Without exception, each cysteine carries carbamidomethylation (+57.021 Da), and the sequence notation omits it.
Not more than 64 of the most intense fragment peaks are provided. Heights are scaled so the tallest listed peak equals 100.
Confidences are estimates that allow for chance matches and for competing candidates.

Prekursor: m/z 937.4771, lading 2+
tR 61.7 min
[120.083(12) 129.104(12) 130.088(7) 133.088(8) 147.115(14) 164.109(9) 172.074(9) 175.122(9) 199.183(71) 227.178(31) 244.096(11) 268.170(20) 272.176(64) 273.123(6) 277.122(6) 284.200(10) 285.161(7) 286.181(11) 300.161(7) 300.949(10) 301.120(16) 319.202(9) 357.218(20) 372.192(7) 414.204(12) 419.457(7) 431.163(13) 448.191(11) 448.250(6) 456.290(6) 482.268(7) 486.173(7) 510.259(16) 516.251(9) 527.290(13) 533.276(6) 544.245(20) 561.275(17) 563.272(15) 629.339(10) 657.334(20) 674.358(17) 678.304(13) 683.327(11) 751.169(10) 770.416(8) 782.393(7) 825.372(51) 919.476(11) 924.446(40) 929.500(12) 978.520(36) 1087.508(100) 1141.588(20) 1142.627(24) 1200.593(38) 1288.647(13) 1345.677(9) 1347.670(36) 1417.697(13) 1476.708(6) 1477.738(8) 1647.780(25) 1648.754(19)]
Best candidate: IIGNEFIYVFDDEATK (confidence 0.99)
PTMs: none; Molecular formula: C87H128N18O28; Theoretical neutral mass: 1872.9145 Da; Bond coverage: 13 of 15; Organism: Brochothrix thermosphacta; Neutral mass: 1872.940 Da; Residues whose order the peaks leave open: A14-T15
Interpreted peaks: {"immonium F": 120.08, "y1-H2O": 129.10, "y1-NH3": 130.09, "y1": 147.12, "internal GN": 172.07, "a2": 199.18, "b2": 227.18, "internal NE": 244.10, "internal EF": 277.12, "b3": 284.20, "internal IGN": 285.16, "internal GNE": 301.12, "y3": 319.20, "internal IGNE": 414.20, "internal GNEF": 448.19, "y4": 448.25, "b5-NH3": 510.26, "b5": 527.29, "y5": 563.27, "b6-NH3": 657.33, "b6": 674.36, "y6": 678.30, "b7-NH3": 770.42, "y7": 825.37, "y8": 924.45, "y9": 1087.51, "y10": 1200.59, "y11": 1347.67, "y12": 1476.71, "y14": 1647.78}

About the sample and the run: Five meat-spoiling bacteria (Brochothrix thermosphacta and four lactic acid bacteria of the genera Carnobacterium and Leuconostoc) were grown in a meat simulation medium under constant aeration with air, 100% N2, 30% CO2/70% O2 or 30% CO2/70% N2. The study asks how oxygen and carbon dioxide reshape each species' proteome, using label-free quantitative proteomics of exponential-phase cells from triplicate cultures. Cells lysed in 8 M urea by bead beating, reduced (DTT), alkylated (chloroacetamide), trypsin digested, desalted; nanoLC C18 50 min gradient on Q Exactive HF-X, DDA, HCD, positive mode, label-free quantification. Recorded for this sample: material: bacterial cells; medium: meat simulation medium; time: exponential growth phase. Cleaved with trypsin. Instrument: Q Exactive HF-X; fragmentation: HCD.